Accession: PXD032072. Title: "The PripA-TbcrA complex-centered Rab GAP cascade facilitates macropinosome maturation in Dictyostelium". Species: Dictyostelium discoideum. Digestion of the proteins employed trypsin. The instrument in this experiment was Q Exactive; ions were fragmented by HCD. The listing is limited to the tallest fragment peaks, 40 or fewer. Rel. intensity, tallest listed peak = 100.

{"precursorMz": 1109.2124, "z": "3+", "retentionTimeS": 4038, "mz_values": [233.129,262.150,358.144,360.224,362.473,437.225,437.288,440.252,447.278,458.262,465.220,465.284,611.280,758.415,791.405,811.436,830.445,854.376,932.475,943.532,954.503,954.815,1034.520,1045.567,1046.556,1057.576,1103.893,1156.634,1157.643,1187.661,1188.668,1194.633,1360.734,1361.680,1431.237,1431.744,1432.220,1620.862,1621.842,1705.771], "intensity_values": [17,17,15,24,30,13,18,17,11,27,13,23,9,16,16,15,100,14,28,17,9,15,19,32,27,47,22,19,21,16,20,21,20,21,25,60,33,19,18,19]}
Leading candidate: DTKLFYYEKEGDSEPYGFVNLPEMINVK (fairly confident)
Modifications: none; Molecular formula: C153H225N33O48S; Explained intensity: 37%; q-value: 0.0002; Protein's organism: Dictyostelium discoideum; Observed mass: 3324.615 Da; Order not fixed by the main ion series: D1-L4, F5-E14, P15-Y16, G17-F18, P22-I25, N26-K28
Assignments: 360.224 [y3] | 830.445 [y7] | 943.532 [y8] | 1057.576 [y9] | 1156.634 [y10] | 1360.734 [y12] | 1620.862 [y14] | 458.262 [b4] | 1705.771 [b14] | 440.252 [b4-H2O] | 358.144 [int. PEM] | 1157.643 [y10 iso1]